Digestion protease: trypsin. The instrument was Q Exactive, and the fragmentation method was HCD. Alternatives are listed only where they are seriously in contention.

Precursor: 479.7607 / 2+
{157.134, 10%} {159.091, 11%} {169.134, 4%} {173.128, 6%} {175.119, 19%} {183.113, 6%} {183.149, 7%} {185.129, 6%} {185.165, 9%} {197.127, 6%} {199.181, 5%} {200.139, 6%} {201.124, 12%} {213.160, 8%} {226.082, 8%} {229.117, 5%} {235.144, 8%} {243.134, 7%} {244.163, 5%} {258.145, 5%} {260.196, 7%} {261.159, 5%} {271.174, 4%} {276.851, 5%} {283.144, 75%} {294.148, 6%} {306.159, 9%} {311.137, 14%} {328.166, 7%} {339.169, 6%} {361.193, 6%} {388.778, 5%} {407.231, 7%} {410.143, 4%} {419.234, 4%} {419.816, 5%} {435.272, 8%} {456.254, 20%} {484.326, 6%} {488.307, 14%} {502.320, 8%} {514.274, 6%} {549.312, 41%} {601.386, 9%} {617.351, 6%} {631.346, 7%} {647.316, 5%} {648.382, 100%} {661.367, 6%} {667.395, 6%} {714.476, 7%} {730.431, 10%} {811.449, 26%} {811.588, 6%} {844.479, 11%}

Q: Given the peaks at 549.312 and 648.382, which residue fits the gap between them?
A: The separation is 99.070, consistent with valine (V) at residue mass 99.068.

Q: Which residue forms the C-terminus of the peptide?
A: Arginine, i.e. R.

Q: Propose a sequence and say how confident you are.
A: {"FYVNFIR": "99%"}

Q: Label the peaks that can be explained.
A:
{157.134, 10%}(?) {159.091, 11%}(?) {169.134, 4%}(?) {173.128, 6%}(?) {175.119, 19%}(y1) {183.113, 6%}(?) {183.149, 7%}(?) {185.129, 6%}(?) {185.165, 9%}(?) {197.127, 6%}(?) {199.181, 5%}(?) {200.139, 6%}(?) {201.124, 12%}(?) {213.160, 8%}(?) {226.082, 8%}(?) {229.117, 5%}(?) {235.144, 8%}(?) {243.134, 7%}(?) {244.163, 5%}(?) {258.145, 5%}(?) {260.196, 7%}(?) {261.159, 5%}(int FI) {271.174, 4%}(y2-NH3) {276.851, 5%}(?) {283.144, 75%}(a2) {294.148, 6%}(?) {306.159, 9%}(?) {311.137, 14%}(b2) {328.166, 7%}(?) {339.169, 6%}(?) {361.193, 6%}(?) {388.778, 5%}(?) {407.231, 7%}(?) {410.143, 4%}(?) {419.234, 4%}(?) {419.816, 5%}(?) {435.272, 8%}(y3) {456.254, 20%}(?) {484.326, 6%}(?) {488.307, 14%}(?) {502.320, 8%}(?) {514.274, 6%}(?) {549.312, 41%}(y4) {601.386, 9%}(?) {617.351, 6%}(?) {631.346, 7%}(y5-NH3) {647.316, 5%}(?) {648.382, 100%}(y5) {661.367, 6%}(?) {667.395, 6%}(?) {714.476, 7%}(?) {730.431, 10%}(?) {811.449, 26%}(y6) {811.588, 6%}(?) {844.479, 11%}(?)

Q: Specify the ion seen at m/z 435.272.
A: Identity of m/z 435.272: y3 - the last 3 residues (FIR), charge 1+.